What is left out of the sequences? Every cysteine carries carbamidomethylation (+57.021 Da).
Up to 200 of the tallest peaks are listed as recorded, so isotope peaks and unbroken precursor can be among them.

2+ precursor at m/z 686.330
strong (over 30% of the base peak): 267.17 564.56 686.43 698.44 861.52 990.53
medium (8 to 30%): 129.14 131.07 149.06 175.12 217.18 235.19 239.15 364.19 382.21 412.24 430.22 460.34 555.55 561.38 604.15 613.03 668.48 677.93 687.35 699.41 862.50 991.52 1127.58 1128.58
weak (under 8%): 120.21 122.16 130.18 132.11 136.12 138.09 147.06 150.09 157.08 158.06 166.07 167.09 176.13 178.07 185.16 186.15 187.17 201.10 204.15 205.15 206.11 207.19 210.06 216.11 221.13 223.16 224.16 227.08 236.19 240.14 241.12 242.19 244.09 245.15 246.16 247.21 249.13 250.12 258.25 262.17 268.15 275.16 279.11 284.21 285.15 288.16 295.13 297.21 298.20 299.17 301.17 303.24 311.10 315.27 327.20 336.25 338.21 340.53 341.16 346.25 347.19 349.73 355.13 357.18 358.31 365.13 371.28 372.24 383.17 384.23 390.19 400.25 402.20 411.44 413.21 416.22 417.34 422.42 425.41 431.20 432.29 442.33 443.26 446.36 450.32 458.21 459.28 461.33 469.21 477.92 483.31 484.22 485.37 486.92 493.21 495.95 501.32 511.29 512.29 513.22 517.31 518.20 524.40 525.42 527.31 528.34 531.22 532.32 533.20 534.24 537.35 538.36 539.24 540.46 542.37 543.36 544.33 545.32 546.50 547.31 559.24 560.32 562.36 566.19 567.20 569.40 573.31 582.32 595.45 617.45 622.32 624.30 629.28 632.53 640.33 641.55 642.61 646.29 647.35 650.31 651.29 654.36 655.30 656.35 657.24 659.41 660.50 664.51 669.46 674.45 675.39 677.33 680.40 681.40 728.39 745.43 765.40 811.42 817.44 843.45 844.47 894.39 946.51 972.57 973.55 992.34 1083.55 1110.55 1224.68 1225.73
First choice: FPHEYHTPTSR, 0.99
Modified residues: none; Elemental formula: C62H86N18O18; Intensity explained: 41%; Backbone bonds with an ion: 9 of 10; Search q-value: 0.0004; From protein: LysM domain-containing protein (Tb05.45E22.300, Q57Z45); Protein positions: 706-716; Species: Trypanosoma brucei; Stretches of unproven order: P8-T9
Interpreted peaks: y1 (175.12); y2 (262.17); y4 (460.34); y5 (561.38); y6 (698.44); y7 (861.52); y8 (990.53); y8 2+ (495.95); y9 (1127.58); y9 2+ (564.56); y10 (1224.68); y10 2+ (613.03); b3 (382.21); b4 (511.29); b5 (674.45); b6 (811.42); y4-H2O (442.33); y4-NH3 (443.26); y6-H2O (680.40); y7-H2O (843.45); y8-H2O (972.57); y8-H2O 2+ (486.92); b3-H2O (364.19); b5-H2O (656.35); a2 (217.18); a4 (483.31); p-H2O 2+ (677.33); imm Y (136.12); b3-H2O isotope (365.13); b3 isotope (383.17); y4 isotope (461.33); y5 isotope (562.36); b5 isotope (675.39); y6 isotope (699.41); y7 isotope (862.50); y9 isotope (1128.58); y10 isotope (1225.73)

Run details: Source organism: Trypanosoma brucei. Experimental condition: strain: procyclic form 29-13; material: mitochondrial extract; extract: streptavidin pulldown of biotinylated proteins; genotype: RESC8-TurboID, RESC14 RNAi. For digestion, trypsin was used. Recorded with HCD fragmentation (instrument: Orbitrap Fusion Lumos). Expect fragment mass errors of up to 0.5 m/z.